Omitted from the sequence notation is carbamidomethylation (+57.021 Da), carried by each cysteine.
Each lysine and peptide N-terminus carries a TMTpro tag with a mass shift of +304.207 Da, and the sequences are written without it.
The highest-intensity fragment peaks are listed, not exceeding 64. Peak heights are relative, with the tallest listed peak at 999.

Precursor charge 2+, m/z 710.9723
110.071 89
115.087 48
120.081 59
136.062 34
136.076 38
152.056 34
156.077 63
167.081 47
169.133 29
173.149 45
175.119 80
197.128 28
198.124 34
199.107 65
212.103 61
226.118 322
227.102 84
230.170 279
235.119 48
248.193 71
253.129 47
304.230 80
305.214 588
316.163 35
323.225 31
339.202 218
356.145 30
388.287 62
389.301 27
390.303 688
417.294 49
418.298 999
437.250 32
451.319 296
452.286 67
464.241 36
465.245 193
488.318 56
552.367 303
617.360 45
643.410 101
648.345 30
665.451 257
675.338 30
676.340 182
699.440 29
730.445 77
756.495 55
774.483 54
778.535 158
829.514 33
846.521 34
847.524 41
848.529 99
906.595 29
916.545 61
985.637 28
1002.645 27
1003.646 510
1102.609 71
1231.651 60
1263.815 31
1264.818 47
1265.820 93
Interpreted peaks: {"y1": 451.319, "y2": 552.367, "y3": 665.451, "y4": 778.535, "y5": 906.595, "y6": 1003.646, "b1": 418.298, "b3": 643.410, "b4": 756.495, "y6-H2O": 985.637, "a1": 390.303, "int. PQ-CO": 198.124, "int. PQ": 226.118, "int. PQI": 339.202, "int. PQIL": 452.286, "cleaved tag": 305.214}
Assignment: IPQILTK (very high, 99%)
Modified residues: only the fixed ones
Elemental formula: C54[13C]14H119N11[15N]4O16
Precursor mass error: -0.7 ppm
Explained intensity: 61%
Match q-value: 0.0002
Protein's organism: Homo sapiens
Precursor neutral mass: 1419.930 Da
Order taken from the database: none
Probable co-eluting peptide: CPNPEEGESVLELSLR/3 at m/z 711.70, with y1 175.119, y4 488.318, y5 617.360, b3 676.340, y6 730.445, y7 829.514, y8 916.545, y10 1102.609, y11 1231.651

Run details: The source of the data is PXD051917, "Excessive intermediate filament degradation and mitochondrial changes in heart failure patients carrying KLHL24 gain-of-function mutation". The sample is from Homo sapiens. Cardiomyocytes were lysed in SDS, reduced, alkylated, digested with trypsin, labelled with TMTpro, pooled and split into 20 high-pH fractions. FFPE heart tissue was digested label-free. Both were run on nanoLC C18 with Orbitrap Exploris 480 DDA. Enzyme used for proteolysis: trypsin. Instrument: Orbitrap Exploris 480 (fragmentation by HCD).